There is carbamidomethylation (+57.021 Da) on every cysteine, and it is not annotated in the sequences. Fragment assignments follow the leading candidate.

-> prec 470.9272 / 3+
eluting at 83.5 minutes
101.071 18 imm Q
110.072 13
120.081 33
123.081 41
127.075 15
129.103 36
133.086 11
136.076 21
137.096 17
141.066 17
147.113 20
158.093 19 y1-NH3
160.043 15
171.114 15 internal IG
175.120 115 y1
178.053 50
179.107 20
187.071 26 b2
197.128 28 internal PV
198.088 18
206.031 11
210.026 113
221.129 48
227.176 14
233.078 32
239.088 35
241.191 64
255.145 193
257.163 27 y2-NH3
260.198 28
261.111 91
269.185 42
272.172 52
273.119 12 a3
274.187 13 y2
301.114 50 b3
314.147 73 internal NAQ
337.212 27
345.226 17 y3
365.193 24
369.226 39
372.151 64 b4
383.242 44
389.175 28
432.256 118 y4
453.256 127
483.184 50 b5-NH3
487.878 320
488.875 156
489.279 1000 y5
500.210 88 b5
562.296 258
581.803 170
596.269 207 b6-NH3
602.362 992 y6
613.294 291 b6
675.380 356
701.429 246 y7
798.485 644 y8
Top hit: ADNAQLPVIGSAVR
Probability: 99%
Elemental formula: C60H103N19O20
Calculated monoisotopic mass: 1409.7627 Da
Mass error: -2.1 ppm
Explained intensity: 61%
Source protein: Phospholipid/glycerol acyltransferase domain-containing protein (CHLRE_10g460350v5, A0A2K3DBU6)
Position in protein: 130-143
Order not shown by the fragments: A1-D2

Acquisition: The biological source of the sample is Chlamydomonas reinhardtii. Lipid droplets were isolated from nitrogen-starved Chlamydomonas reinhardtii wild type and two abhd1 insertional knockout mutants. Label-free proteomics compares the LD protein composition between the mutants and wild type, with three replicates each. Recorded for this sample: material: isolated lipid droplets; treatment: nitrogen starvation; genotype: abhd1-1 knockout. Protease: trypsin. MS/MS acquired on Q Exactive HF.